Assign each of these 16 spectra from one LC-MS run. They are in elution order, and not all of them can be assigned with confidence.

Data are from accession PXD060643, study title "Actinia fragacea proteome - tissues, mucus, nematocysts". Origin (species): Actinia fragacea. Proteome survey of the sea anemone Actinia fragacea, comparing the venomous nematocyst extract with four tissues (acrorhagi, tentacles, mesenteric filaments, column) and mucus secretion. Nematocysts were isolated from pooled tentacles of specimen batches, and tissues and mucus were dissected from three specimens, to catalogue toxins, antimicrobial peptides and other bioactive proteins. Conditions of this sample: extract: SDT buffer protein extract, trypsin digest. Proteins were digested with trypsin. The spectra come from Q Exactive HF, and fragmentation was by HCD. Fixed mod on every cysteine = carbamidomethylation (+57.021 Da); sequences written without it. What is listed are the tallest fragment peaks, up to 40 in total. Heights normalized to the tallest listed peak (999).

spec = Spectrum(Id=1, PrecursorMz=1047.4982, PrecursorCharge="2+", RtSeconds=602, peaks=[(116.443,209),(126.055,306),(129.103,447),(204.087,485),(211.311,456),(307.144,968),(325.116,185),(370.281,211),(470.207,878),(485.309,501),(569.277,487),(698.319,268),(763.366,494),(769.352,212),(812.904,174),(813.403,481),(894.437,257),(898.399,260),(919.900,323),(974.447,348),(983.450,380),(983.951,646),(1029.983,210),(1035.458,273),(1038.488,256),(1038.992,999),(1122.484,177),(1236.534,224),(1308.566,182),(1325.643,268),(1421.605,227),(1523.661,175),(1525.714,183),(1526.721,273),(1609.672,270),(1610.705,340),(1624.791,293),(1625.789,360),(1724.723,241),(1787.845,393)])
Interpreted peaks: y2 (307.144); y3 (470.207); y4 (569.277); y6 (769.352); y7 (898.399); y8 (1035.458); y9 (1122.484); y10 (1236.534); y12 (1421.605); y14 (1609.672); y15 (1724.723); y17(2+) (983.450); b3 (370.281); b4 (485.309); b12 (1325.643); b14 (1525.714); b14(2+) (763.366); b15 (1624.791); b15(2+) (812.904); b16 (1787.845); b16(2+) (894.437); b17(2+) (974.447); y1-18 (129.103); precursor-18(2+) (1038.488); precursor-17(2+) (1038.992); y17(2+) M+1 (983.951); b14 M+1 (1526.721); b15 M+1 (1625.789)
Putative peptide: KKLDSTNANSHEGE(me)VYCK - 85%; or something else - 15%
Modified residues: methylation on E14 | Molecular formula: C87H140N26O32S | Mass error: -1.4 ppm | Intensity explained: 75% | Protein: Cysteine and glycine-rich protein 1-like (LOC116306377, A0A6P8IYN5) | Residues: 181-198

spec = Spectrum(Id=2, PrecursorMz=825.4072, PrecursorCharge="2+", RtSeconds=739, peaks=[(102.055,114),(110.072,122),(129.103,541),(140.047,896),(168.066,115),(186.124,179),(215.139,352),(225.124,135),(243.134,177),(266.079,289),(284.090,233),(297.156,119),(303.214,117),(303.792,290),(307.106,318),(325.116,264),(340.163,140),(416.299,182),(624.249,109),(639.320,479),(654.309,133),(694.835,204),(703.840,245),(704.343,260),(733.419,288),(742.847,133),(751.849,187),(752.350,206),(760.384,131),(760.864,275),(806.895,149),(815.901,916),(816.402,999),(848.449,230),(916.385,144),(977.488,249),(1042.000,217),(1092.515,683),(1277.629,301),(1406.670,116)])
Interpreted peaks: y2 (303.214); y3 (416.299); y6 (733.419); y7 (848.449); y8 (977.488); y9 (1092.515); y11 (1277.629); y11(2+) (639.320); y12 (1406.670); y12(2+) (703.840); y13(2+) (760.384); b2 (243.134); b8 (916.385); b13(2+) (751.849); y1-18 (129.103); y12-18(2+) (694.835); b2-18 (225.124); b6-18 (654.309); b13-18(2+) (742.847); a1 (102.055); a2 (215.139); precursor-18(2+) (815.901); precursor-17(2+) (816.402); int. GK (186.124); y12(2+) M+1 (704.343); b13(2+) M+1 (752.350)
Putative peptide: ELEGKDEDSTEIRK as its M+1 isotope - 99%
Modified residues: none | Molecular formula: C67H113N19O29 | Intensity explained: 69% | Protein: Major antigen-like (LOC116302483, A0A6P8IMP2) | Residues: 900-913

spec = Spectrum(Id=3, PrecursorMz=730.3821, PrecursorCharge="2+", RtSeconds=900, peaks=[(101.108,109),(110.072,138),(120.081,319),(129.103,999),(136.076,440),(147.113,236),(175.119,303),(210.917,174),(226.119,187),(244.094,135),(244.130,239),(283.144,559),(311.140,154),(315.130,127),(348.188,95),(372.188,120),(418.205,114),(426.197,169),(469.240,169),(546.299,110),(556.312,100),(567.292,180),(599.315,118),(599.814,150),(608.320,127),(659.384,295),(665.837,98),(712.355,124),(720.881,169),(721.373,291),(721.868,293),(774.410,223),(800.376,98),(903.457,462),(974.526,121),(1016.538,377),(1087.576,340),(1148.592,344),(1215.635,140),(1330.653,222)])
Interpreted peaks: y1 (175.119); y3 (418.205); y4 (546.299); y5 (659.384); y6 (774.410); y7 (903.457); y8 (1016.538); y9 (1087.576); y10 (1215.635); y10(2+) (608.320); y11 (1330.653); y11(2+) (665.837); b2 (244.130); b3 (372.188); b5 (556.312); b7 (800.376); y10-18(2+) (599.315); y10-17(2+) (599.814); b2-18 (226.119); b4-17 (426.197); a1 (101.108); precursor-18(2+) (720.881); precursor-17(2+) (721.373); int. DQ (244.094); int. DQA (315.130)
Putative peptide: KDQAIEDLKNER as its M+1 isotope - 99%
Modified residues: none | Molecular formula: C60H103N19O23 | Intensity explained: 53% | Protein: Major antigen-like (LOC116302482, A0A6P8ILJ0) | Residues: 1512-1523

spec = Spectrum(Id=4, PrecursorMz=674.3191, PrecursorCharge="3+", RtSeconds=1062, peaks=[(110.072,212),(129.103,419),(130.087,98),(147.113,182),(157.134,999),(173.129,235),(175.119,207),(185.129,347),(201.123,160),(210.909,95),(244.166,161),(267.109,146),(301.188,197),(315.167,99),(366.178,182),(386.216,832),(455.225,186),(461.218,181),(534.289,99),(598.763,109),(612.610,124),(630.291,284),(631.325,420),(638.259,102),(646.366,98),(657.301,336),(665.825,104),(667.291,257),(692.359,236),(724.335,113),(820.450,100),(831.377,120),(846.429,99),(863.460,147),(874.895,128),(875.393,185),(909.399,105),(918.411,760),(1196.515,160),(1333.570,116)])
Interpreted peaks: y1 (147.113); y8(2+) (455.225); y11 (1196.515); y11(2+) (598.763); y12 (1333.570); y12(2+) (667.291); y15(2+) (831.377); y16(2+) (874.895); y17(2+) (918.411); y17(3+) (612.610); b2 (185.129); y1-18 (129.103); y1-17 (130.087); y2-17 (201.123); y17-18(2+) (909.399); a2 (157.134); a3 (244.166); immonium H (110.072); y16(2+) M+1 (875.393)
Putative peptide: AISSSQLHGDDDREAYGAK as its M+1 isotope - 90%
Modified residues: none | Molecular formula: C83H130N26O33 | Intensity explained: 53% | Protein: ADP-ribosylation factor GTPase-activating protein 3-like (LOC116289399, A0A6P8HHS7) | Residues: 432-450

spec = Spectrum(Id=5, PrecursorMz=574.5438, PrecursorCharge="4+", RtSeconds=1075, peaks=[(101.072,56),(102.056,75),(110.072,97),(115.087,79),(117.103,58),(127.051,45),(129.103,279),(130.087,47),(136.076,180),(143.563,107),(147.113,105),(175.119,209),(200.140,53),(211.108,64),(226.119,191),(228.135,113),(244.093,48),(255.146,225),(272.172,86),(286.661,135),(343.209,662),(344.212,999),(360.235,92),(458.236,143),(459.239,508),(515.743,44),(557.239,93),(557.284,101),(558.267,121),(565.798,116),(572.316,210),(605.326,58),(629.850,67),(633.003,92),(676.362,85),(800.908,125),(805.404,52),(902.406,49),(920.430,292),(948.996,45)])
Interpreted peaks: y1 (175.119); y3 (360.235); y5 (572.316); y5(2+) (286.661); y14(2+) (800.908); y17(2+) (948.996); y17(3+) (633.003); y3-17 (343.209); y4-17 (458.236); immonium Q (101.072); immonium E (102.056); immonium Y (136.076)
Putative peptide: GDPQPAKPSRGPELYEPDGKR as its M+1 isotope - 80%; or something else - 20%

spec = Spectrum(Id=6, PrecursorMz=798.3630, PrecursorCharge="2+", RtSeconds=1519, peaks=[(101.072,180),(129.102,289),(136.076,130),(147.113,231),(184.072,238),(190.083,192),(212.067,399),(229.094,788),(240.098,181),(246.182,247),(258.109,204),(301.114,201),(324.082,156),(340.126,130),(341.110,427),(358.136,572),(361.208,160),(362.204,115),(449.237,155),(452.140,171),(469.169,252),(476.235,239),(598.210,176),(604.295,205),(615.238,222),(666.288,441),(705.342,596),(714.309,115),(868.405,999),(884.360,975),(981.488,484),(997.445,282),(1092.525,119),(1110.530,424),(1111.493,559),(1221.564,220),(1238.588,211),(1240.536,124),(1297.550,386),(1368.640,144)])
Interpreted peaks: no assignments
Putative peptide: no confident match

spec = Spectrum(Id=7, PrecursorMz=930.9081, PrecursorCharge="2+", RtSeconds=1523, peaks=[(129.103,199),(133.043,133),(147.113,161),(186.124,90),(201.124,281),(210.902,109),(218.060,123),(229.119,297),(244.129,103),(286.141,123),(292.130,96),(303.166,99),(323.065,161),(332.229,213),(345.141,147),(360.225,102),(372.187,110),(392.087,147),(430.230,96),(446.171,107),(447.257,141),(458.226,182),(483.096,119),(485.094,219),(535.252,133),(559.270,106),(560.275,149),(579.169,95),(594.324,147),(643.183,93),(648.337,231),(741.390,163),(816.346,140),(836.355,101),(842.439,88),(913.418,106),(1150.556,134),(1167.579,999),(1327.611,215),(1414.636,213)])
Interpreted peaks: y1 (147.113); y3 (332.229); y4 (447.257); y5 (594.324); y6 (741.390); y7 (842.439); y10 (1167.579); y11 (1327.611); y12 (1414.636); y14(2+) (816.346); b2 (229.119); b3 (286.141); b4 (446.171); y1-18 (129.103); y4-17 (430.230); y10-17 (1150.556); a2 (201.124); int. GK (186.124); int. GC (218.060); immonium C(cam) (133.043)
Putative peptide: VEGCSCPNNTFFDGKK as its M+1 isotope - 99%
Modified residues: only the fixed ones | Molecular formula: C78H118N22O27S2 | Intensity explained: 61% | Protein: Mucin-5AC-like (LOC116293413, A0A6P8HLS4) | Residues: 1714-1729

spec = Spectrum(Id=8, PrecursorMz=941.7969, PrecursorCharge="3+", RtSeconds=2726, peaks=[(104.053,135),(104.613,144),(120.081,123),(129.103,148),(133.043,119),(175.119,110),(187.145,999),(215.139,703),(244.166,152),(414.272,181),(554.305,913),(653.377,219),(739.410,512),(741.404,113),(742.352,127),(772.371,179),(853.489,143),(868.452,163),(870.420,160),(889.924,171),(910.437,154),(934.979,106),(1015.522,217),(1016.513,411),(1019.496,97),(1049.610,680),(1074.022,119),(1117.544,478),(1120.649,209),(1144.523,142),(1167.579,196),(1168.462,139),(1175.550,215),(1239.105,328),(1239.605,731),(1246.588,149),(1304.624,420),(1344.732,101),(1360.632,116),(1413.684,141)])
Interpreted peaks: y1 (175.119); y5 (554.305); y6 (653.377); y8 (853.489); y10 (1049.610); y11 (1120.649); y13 (1344.732); y14(2+) (741.404); y17(2+) (934.979); y18(2+) (1016.513); y19(2+) (1074.022); y20(2+) (1117.544); y23(2+) (1239.105); y24(2+) (1304.624); b2 (215.139); a2 (187.145); immonium M (104.053); immonium C(cam) (133.043); y23(2+) M+1 (1239.605)
Putative peptide: TLMGSVSDYCVQHSHAPVTVVPPANR as its M+1 isotope - 99%
Modified residues: only the fixed ones | Molecular formula: C121H192N36O38S2 | Intensity explained: 66% | Protein: Uncharacterized protein LOC116289179 (LOC116289179, A0A6P8H6A1) | Residues: 133-158

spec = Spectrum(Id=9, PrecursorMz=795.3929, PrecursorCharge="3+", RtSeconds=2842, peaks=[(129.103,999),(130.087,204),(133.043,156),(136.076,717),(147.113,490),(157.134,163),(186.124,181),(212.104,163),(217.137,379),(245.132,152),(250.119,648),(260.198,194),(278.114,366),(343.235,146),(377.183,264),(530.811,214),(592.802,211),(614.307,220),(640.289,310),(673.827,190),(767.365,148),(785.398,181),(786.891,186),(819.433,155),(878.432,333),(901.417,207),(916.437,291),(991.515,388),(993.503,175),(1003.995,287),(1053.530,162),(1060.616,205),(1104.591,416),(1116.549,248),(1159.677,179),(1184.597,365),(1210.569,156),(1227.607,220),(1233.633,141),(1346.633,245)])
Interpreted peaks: y1 (147.113); y2 (260.198); y7 (878.432); y8 (991.515); b2 (278.114); b3 (377.183); y1-18 (129.103); y1-17 (130.087); y3-18 (343.235); a2 (250.119); immonium C(cam) (133.043); immonium Y (136.076)
Putative peptide: NYVKQCD(me)NQKTLDELCTIK - 30%; or NYVKQCDNQK(me)TLDELCTIK - 5%; or NYVK(me)QCDNQKTLDELCTIK - 5%; or something else - 60%

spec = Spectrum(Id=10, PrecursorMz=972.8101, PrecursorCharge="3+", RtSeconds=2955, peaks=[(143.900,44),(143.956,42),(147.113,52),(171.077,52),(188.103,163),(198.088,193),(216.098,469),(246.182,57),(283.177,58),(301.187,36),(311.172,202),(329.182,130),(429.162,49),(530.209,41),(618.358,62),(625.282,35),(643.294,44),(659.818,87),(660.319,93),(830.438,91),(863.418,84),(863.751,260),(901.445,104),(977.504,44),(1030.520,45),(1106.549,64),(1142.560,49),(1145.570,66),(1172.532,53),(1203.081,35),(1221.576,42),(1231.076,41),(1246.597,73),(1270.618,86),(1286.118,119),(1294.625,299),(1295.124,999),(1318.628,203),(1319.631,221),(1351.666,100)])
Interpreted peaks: y1 (147.113); y2 (246.182); y5 (618.358); y7 (830.438); y8 (977.504); y9 (1106.549); y10 (1221.576); y11 (1318.628); y11(2+) (659.818); y22(2+) (1294.625); y22(3+) (863.418); b2 (216.098); b3 (329.182); y22-17(2+) (1286.118); b2-18 (198.088); b3-18 (311.172); a2 (188.103); a3 (301.187); int. PSDE (429.162); int. PSDET (530.209); int. PSDETI (643.294); y11(2+) M+1 (660.319); y11 M+1 (1319.631)
Putative peptide: NTLPSDETIKQELQ(deam)PDEFPDRSEVK - 40%; or NTLPSDETIKQ(deam)ELQPDEFPDRSEVK - 40%; or something else - 20%
Protein: Microtubule-associated protein futsch-like (LOC116298974, A0A6P8ICI1) | Residues: 28-52

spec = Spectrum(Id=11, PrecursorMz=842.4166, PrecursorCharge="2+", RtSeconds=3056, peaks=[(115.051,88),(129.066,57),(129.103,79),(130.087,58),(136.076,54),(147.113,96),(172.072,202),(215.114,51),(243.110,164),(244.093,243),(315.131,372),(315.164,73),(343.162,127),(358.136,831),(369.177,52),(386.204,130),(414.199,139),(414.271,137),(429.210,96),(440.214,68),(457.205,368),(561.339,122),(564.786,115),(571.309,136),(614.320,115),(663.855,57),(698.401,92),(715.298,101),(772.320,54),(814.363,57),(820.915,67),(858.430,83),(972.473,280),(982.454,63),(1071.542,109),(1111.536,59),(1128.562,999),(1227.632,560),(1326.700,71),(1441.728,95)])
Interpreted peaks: y1 (147.113); y4 (414.271); y5 (561.339); y6 (698.401); y7 (858.430); y8 (972.473); y9 (1071.542); y10 (1128.562); y10(2+) (564.786); y11 (1227.632); y11(2+) (614.320); y12 (1326.700); y12(2+) (663.855); y13 (1441.728); b1 (115.051); b2 (172.072); b3 (243.110); b4 (358.136); b5 (457.205); y1-18 (129.103); y1-17 (130.087); y10-17 (1111.536); a3 (215.114); a5 (429.210); int. GA (129.066); int. GAD (244.093); int. GADV (343.162)
Putative peptide: (carb)-AGADVVGVNCHFGPIK - 90%
Modified residues: carbamylation on the N-terminus | Molecular formula: C73H114N22O22S | Mass error: -0.7 ppm | Intensity explained: 80% | Protein: Betaine--homocysteine S-methyltransferase 1-like (LOC116294619, A0A6P8HSE7) | Residues: 202-217

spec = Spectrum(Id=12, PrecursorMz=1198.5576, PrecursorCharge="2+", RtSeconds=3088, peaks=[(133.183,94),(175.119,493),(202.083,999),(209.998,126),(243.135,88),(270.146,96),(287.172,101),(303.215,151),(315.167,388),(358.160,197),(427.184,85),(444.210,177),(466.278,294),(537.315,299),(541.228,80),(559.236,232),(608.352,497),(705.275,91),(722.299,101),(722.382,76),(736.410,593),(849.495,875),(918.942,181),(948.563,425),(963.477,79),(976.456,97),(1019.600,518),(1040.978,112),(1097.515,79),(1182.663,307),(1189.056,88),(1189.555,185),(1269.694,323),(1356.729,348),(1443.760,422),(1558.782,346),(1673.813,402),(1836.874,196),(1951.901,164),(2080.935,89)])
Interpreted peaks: y1 (175.119); y2 (303.215); y3 (466.278); y4 (537.315); y5 (608.352); y6 (736.410); y7 (849.495); y8 (948.563); y9 (1019.600); y10 (1182.663); y11 (1269.694); y12 (1356.729); y13 (1443.760); y13(2+) (722.382); y14 (1558.782); y15 (1673.813); y16 (1836.874); y16(2+) (918.942); y17 (1951.901); y17(2+) (976.456); y18 (2080.935); y18(2+) (1040.978); y19(2+) (1097.515); b2 (202.083); b3 (315.167); b4 (444.210); b5 (559.236); b6 (722.299); b4-17 (427.184); b5-18 (541.228); b6-17 (705.275); a3 (287.172); precursor-18(2+) (1189.056); int. IE (243.135); int. IED (358.160); precursor-18(2+) M+1 (1189.555)
Putative peptide: SNIEDYDDSSSYAVLQAAYKR as its M+1 isotope - 99%
Modified residues: none | Molecular formula: C103H155N27O39 | Intensity explained: 96% | Protein: Major antigen-like (LOC116302485, A0A6P8ILG1) | Residues: 2530-2550

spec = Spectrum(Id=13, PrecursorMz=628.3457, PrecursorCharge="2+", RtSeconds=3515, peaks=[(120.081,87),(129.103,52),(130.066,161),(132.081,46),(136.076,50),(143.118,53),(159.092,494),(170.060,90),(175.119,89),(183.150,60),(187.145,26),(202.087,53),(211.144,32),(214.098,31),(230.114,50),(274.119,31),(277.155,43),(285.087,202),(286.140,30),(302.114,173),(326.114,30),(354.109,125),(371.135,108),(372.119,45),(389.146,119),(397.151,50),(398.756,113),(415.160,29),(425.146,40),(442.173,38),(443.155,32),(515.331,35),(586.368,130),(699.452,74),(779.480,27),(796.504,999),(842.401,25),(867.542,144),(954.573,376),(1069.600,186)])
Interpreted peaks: y1 (175.119); y4 (515.331); y5 (586.368); y6 (699.452); y7 (796.504); y7(2+) (398.756); y8 (867.542); y9 (954.573); y10 (1069.600); b2 (302.114); b3 (389.146); y7-17 (779.480); b3-18 (371.135); b4-18 (442.173); a2 (274.119); int. PI-28 (183.150); int. PI (211.144); immonium W (159.092)
Putative peptide: WDSAPIANIIR - 99%
Modified residues: none | Molecular formula: C57H90N16O16 | Mass error: +3.8 ppm | Intensity explained: 71% | Protein: CSC1-like protein ERD4 (LOC116293718, A0A6P8HWT3) | Residues: 320-330

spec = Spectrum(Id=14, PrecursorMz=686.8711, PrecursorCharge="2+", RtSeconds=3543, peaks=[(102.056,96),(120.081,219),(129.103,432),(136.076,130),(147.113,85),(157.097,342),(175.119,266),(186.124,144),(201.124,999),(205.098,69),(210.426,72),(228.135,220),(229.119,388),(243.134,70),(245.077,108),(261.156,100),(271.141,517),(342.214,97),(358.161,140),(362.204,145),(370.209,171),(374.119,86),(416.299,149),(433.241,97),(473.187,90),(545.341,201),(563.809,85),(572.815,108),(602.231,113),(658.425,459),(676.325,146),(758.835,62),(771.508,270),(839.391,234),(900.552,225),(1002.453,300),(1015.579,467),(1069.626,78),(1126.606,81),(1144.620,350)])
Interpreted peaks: no assignments
Putative peptide: no reliable match

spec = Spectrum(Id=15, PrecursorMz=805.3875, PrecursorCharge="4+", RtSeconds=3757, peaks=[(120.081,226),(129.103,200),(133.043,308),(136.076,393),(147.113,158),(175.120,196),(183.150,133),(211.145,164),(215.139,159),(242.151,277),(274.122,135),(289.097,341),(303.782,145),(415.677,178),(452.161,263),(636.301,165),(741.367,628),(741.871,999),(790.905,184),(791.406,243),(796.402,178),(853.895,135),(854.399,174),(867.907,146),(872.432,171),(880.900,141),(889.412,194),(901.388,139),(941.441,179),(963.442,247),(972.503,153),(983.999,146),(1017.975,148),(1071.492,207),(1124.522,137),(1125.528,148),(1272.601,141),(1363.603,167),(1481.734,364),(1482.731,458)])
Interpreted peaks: y1 (147.113); y10 (1124.522); y11(2+) (636.301); y13 (1481.734); y13(2+) (741.367); y14(2+) (790.905); y15(2+) (872.432); b2 (242.151); b9 (901.388); b11 (1071.492); y1-18 (129.103); int. CQY (452.161); immonium F (120.081); immonium C(cam) (133.043); immonium Y (136.076); y13(2+) M+1 (741.871); y14(2+) M+1 (791.406); y10 M+1 (1125.528); y13 M+1 (1482.731)
Putative peptide: LQCNGGEAALGLCQYVPLFGNIHSCTHAK as its M+3 isotope - 85%; or something else - 15%
Modified residues: only the fixed ones | Molecular formula: C138H215N41O42S3 | Intensity explained: 61% | Protein: Deleted in malignant brain tumors 1 protein-like isoform X1 (LOC116287703, A0A6P8H1H4) | Residues: 598-626

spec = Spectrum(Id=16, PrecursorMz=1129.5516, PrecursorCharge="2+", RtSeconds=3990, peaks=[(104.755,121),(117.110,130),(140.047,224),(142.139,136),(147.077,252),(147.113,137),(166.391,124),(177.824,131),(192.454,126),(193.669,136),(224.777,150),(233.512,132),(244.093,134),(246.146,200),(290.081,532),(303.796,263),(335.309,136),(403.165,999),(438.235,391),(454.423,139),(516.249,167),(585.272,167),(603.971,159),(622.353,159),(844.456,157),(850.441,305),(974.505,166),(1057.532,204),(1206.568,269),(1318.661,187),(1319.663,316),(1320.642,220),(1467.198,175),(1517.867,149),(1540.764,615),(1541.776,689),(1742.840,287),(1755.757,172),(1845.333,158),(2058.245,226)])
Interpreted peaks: y1 (147.113); y3 (438.235); y5 (622.353); y9 (1057.532); y14 (1540.764); b2 (290.081); b3 (403.165); b4 (516.249); b5-18 (585.272); y14 M+1 (1541.776)
Putative peptide: CELLSNPSDLASNAYAIYQK as its M+1 isotope - 85%; or something else - 15%
Modified residues: only the fixed ones | Molecular formula: C98H153N25O34S | Intensity explained: 43% | Protein: Exocyst complex component 5 (LOC116299621, A0A6P8I6D6) | Residues: 430-449